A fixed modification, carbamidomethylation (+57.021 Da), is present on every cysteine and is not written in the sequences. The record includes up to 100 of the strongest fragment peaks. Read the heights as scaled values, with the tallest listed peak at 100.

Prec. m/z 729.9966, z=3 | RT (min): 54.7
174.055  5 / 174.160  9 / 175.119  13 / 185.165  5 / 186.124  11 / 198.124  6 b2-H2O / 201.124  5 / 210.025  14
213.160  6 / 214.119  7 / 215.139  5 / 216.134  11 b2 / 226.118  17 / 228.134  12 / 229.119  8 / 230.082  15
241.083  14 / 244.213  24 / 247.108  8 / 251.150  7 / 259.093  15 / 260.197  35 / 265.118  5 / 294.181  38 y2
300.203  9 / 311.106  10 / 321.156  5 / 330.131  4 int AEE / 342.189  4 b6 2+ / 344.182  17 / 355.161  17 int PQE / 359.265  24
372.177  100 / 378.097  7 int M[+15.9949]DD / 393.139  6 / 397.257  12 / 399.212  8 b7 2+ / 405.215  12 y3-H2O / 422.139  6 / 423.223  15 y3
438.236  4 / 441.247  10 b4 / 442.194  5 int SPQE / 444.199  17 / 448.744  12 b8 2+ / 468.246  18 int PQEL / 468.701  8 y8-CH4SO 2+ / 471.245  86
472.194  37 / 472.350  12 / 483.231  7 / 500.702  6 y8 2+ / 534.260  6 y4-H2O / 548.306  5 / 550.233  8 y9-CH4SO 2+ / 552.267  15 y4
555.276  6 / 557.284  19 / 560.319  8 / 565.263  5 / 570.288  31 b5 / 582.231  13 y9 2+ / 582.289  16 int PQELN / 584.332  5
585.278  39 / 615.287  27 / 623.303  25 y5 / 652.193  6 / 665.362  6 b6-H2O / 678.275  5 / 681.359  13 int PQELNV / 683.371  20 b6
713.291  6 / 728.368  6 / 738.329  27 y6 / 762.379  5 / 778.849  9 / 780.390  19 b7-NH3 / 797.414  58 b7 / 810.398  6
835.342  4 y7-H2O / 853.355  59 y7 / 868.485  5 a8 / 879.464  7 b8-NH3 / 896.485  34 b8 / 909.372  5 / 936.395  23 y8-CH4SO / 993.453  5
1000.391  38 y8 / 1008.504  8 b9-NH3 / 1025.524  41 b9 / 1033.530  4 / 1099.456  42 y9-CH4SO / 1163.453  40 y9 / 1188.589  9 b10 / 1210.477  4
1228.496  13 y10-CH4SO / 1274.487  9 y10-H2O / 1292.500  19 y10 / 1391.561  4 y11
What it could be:
- KSPQELNVEYM[+15.9949]DDAEEFK - 0.99
Mods: oxidation on M11
Elemental formula: C94H142N22O36S
Mass error: +0.1 ppm
Explained intensity: 51%
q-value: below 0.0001
Species: Entamoeba histolytica
Measured neutral mass: 2186.968 Da

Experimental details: Source species: Entamoeba histolytica HM-1:IMSS. Experimental condition: strain: HM-1:IMSS; material: trophozoites; genotype: HA-EhRacM overexpression; treatment: DSP crosslinking; medium: BIS medium; extract: anti-HA co-immunoprecipitation eluate. Enzyme used for proteolysis: trypsin. The experiment used Orbitrap Fusion Lumos as its mass spectrometer.